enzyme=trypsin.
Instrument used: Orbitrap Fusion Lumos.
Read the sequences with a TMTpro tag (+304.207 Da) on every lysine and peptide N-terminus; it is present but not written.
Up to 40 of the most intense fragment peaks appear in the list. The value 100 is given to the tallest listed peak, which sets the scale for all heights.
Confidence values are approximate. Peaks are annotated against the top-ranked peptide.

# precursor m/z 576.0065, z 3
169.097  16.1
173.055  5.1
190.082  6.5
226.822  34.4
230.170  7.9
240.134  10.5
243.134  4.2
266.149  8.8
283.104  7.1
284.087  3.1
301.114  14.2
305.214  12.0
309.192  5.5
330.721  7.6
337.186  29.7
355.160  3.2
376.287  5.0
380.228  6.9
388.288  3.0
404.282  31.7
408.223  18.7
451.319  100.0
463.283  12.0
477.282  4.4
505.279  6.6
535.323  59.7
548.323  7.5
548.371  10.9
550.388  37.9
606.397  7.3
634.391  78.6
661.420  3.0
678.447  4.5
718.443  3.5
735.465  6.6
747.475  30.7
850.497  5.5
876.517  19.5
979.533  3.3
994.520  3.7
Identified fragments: 451.319 is y1, 550.388 is y2, 678.447 is y3, 735.465 is y4, 850.497 is y5, 979.533 is y6, 404.282 is b1, 535.323 is b2, 634.391 is b3, 747.475 is b4, 876.517 is b5, 661.420 is y3-NH3, 718.443 is y4-NH3, 376.287 is a1, 606.397 is a3, 173.055 is int(N(+0.98)G), 243.134 is int(LE), 301.114 is int(N(+0.98)GQ), 305.214 is cleaved tag
Proposed sequence: VMVLEN(+0.98)GQVK
Reliability: almost certain, 99%
Alternative assignments: none found
Precursor mass error: -0.9 ppm; Share of listed intensity explained: 67%; Bond coverage: 9 of 9; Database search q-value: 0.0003; Precursor neutral mass: 1724.998 Da